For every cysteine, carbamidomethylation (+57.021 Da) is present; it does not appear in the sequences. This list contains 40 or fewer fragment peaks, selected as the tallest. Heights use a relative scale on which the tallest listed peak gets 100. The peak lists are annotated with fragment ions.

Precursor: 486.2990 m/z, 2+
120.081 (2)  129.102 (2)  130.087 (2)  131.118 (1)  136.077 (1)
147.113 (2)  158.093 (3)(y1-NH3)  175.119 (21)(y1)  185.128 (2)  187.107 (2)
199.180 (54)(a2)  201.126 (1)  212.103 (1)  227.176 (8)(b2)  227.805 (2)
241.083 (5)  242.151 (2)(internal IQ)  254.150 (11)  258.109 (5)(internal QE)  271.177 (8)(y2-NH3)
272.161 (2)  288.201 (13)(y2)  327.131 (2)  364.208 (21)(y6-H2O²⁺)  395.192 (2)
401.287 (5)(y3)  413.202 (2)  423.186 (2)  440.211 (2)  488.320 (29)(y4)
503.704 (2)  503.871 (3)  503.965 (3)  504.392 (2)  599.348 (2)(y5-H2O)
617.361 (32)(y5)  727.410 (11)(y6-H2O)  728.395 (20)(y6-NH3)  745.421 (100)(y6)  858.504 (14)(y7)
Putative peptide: LIQESILR (confidence 0.99)
Modified residues: none
Error: +2.4 ppm
Cleavages seen: 7 of 7
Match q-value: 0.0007
From protein: Anaerobic ribonucleoside-triphosphate reductase (nrdD, P28903)
Position in protein: 305-312
Organism: Escherichia coli
Stretches of unproven order: none

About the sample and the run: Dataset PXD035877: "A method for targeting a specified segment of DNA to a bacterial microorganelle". Derived from Escherichia coli. The protease here was trypsin. Dissociation method: HCD.